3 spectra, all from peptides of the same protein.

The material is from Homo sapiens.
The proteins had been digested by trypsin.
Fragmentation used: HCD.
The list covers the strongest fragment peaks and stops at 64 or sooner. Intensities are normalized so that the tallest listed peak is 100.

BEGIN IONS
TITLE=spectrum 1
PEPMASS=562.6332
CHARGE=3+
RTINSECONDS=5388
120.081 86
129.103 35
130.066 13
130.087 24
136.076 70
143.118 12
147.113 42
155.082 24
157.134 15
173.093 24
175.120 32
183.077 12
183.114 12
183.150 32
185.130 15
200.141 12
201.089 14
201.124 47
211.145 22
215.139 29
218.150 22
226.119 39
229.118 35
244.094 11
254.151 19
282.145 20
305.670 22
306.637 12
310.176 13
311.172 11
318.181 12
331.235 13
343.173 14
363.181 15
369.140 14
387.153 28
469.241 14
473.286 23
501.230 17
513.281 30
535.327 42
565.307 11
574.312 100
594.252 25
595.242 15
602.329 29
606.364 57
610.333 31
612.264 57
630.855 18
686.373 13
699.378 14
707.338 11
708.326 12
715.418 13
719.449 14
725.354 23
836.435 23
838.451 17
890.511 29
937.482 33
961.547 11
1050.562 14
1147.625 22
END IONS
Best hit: QEEPQLAGNLAGFLAK [99%]
Ions assigned: 120.081 = imm F, 129.103 = y1-H2O, 130.087 = y1-NH3, 147.113 = y1, 200.141 = y2-H2O, 201.124 = y2-NH3, 218.150 = y2, 318.181 = internal-GFL, 331.235 = y3, 369.140 = b3-H2O, 387.153 = b3, 535.327 = y5, 594.252 = b5-H2O, 595.242 = b5-NH3, 606.364 = y6, 612.264 = b5, 707.338 = b6-H2O, 708.326 = b6-NH3, 719.449 = y7, 725.354 = b6, 890.511 = y9, 961.547 = y10

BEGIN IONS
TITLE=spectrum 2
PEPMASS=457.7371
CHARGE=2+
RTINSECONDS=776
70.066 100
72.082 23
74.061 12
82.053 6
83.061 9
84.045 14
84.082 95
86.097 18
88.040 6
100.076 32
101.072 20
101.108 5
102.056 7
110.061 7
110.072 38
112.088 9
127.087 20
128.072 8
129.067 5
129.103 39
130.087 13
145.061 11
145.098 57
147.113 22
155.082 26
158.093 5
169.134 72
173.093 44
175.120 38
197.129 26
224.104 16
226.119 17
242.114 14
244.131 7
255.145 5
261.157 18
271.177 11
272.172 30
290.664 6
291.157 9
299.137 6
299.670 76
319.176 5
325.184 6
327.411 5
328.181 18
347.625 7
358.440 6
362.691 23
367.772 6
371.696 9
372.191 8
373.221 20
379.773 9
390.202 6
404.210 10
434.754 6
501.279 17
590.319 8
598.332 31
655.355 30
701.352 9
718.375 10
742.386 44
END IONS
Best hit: ATSGPQTPR [99%]
Ions assigned: 70.066 = imm P, 74.061 = imm T, 84.045 = imm Q-NH3, 101.072 = imm Q, 112.088 = imm R-NH3, 145.061 = internal-SG, 145.098 = a2, 155.082 = b2-H2O, 158.093 = y1-NH3, 173.093 = b2, 175.120 = y1, 226.119 = internal-PQ, 242.114 = b3-H2O, 255.145 = y2-NH3, 272.172 = y2, 290.664 = y5-H2O²⁺, 291.157 = y5-NH3²⁺, 299.137 = b4-H2O, 299.670 = y5²⁺, 319.176 = y6-H2O²⁺, 328.181 = y6²⁺, 362.691 = y7-H2O²⁺, 371.696 = y7²⁺, 373.221 = y3, 501.279 = y4, 598.332 = y5, 655.355 = y6, 742.386 = y7

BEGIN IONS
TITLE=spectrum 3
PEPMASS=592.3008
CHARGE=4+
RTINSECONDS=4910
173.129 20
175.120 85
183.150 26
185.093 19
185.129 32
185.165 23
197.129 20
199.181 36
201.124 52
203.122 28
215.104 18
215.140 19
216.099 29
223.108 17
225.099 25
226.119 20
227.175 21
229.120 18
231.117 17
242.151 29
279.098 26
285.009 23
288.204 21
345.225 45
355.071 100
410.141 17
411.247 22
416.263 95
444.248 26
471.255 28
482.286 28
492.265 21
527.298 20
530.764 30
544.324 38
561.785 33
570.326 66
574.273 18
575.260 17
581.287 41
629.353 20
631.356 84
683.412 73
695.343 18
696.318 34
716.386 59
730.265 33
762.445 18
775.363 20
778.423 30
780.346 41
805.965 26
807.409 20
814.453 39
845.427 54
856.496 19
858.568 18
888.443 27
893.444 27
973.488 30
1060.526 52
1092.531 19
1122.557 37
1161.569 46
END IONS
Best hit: KADGVVLMYDITSQESFAHVR [99%]
Ions assigned: 175.120 = y1, 410.141 = internal-MYD, 411.247 = y3, 471.255 = b5, 482.286 = y4, 530.764 = y9²⁺, 570.326 = b6, 581.287 = y10²⁺, 629.353 = y5, 683.412 = b7, 695.343 = y12²⁺, 716.386 = y6, 814.453 = b8, 845.427 = y7, 973.488 = y8, 1060.526 = y9, 1161.569 = y10

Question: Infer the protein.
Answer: Ras-related protein Rab-44 (RAB44, Q7Z6P3).

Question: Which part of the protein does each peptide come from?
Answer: QEEPQLAGNLAGFLAK (178-193), ATSGPQTPR (397-405), KADGVVLMYDITSQESFAHVR (905-925).

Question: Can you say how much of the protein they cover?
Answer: 5% of the sequence (46 out of 1021 residues).